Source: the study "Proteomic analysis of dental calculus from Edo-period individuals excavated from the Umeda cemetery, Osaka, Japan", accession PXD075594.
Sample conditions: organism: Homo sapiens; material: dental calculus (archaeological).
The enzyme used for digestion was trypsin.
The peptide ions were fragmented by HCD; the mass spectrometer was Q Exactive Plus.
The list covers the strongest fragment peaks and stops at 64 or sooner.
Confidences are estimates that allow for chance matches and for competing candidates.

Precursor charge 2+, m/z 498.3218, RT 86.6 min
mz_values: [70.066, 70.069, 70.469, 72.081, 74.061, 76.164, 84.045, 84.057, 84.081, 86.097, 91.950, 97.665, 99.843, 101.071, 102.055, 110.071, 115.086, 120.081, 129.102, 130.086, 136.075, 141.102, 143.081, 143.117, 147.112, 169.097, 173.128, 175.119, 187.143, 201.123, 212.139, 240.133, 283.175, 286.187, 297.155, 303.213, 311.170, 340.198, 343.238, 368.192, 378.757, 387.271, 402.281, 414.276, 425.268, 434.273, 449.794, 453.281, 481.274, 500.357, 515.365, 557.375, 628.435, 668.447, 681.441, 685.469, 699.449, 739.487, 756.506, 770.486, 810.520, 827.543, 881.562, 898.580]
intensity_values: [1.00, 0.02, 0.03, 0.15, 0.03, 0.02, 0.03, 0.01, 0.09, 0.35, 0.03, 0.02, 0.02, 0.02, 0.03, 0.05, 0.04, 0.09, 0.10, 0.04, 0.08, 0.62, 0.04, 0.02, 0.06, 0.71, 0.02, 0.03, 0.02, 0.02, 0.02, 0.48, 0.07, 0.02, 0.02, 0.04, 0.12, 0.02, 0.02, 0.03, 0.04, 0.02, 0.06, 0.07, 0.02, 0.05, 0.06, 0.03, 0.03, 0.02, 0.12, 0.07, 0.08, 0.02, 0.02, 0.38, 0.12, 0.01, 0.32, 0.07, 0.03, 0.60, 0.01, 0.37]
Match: PAAAGLLVRK, 99%
Modified residues: none; Formula: C45H82N14O11; Neutral mass: 994.629 Da
Fragment assignments:
70.066  imm P
72.081  imm V
84.081  imm K-NH3
86.097  imm L/I
115.086  int AA-CO
129.102  y1-H2O
130.086  y1-NH3
141.102  a2
143.081  int AA
147.112  y1
169.097  b2
212.139  a3
240.133  b3
283.175  a4
286.187  y2-NH3
303.213  y2
311.170  b4
340.198  a5
343.238  y6^2+
368.192  b5
378.757  y7^2+
402.281  y3
414.276  y8^2+
425.268  b9^2+
449.794  y9^2+
453.281  a6
481.274  b6
515.365  y4
668.447  y6-NH3
685.469  y6
739.487  y7-NH3
756.506  y7
810.520  y8-NH3
827.543  y8
898.580  y9